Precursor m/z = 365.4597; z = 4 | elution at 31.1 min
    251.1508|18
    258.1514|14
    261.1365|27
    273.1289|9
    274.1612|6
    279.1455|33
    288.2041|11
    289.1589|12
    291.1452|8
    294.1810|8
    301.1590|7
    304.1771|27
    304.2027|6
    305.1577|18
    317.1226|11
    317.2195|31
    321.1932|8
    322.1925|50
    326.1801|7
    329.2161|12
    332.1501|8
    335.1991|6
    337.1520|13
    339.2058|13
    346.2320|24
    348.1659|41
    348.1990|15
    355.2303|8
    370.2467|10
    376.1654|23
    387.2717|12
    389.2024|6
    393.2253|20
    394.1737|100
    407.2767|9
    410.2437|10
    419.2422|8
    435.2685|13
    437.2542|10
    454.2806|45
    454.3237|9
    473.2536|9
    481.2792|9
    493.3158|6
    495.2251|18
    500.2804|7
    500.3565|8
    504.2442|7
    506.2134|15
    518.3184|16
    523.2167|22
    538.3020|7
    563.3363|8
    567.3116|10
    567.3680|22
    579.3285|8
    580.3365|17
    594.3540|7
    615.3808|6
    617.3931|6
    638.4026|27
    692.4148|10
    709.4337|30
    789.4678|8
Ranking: {"[Formyl]-HLDEKVAALHLGK": 0.70, "another sequence or form": 0.30}
Measured neutral mass: 1457.810 Da
Assigned peaks: 394.1737 (b3), 454.2806 (y4), 279.1455 (b2), 317.2195 (y3), 709.4337 (y7), 261.1365 (b2-H2O), 638.4026 (y6), 376.1654 (b3-H2O), 567.3680 (y5), 523.2167 (b4), 393.2253 (int(AALH)), 251.1508 (a2), 495.2251 (a4), 437.2542 (y4-NH3), 692.4148 (y7-NH3), 370.2467 (int(KVAA))

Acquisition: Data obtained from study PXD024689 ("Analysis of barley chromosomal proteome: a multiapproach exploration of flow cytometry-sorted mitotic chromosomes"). The material is from Hordeum vulgare. Conditions of this sample: strain: Morex. Digestion of the proteins employed trypsin. The instrument in this experiment was maXis.